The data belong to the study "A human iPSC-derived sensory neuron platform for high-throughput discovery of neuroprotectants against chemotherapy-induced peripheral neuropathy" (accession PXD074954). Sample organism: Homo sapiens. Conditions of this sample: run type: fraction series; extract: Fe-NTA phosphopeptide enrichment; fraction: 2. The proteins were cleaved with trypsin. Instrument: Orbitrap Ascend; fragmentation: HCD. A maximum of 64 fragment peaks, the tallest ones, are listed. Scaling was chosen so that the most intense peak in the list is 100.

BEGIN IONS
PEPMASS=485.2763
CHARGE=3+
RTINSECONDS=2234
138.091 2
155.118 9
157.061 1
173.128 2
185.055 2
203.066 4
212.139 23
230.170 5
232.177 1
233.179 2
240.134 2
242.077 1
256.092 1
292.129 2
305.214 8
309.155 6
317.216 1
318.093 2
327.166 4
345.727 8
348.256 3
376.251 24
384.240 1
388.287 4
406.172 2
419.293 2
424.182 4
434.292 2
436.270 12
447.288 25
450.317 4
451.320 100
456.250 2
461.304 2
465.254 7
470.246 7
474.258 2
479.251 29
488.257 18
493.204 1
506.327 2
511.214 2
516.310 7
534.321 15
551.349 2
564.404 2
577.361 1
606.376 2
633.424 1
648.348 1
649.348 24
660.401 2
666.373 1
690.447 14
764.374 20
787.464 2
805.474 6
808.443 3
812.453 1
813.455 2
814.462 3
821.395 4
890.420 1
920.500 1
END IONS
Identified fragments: 451.320 [y1] | 564.404 [y2] | 633.424 [y3] | 317.216 [y3^2] | 690.447 [y4] | 345.727 [y4^2] | 805.474 [y5] | 920.500 [y6] | 376.251 [b1] | 447.288 [b2] | 534.321 [b3] | 649.348 [b4] | 764.374 [b5] | 821.395 [b6] | 890.420 [b7] | 434.292 [y1-17] | 787.464 [y5-18] | 516.310 [b3-18] | 348.256 [a1] | 419.293 [a2] | 506.327 [a3] | 185.055 [int. SD-18] | 203.066 [int. SD] | 240.134 [int. GS[-18.0106]L] | 242.077 [int. DGS[-18.0106]] | 318.093 [int. SDD] | 305.214 [cleaved tag]
Best candidate: [+304.2071]-AASDDGS[-18.0106]LK[+304.2071]
Chance of being right: 0.90
Chemical formula: C50[13C]14H106N12[15N]4O21 | Precursor error: +0.1 ppm | Intensity explained: 62% | Measured neutral mass: 1452.807 Da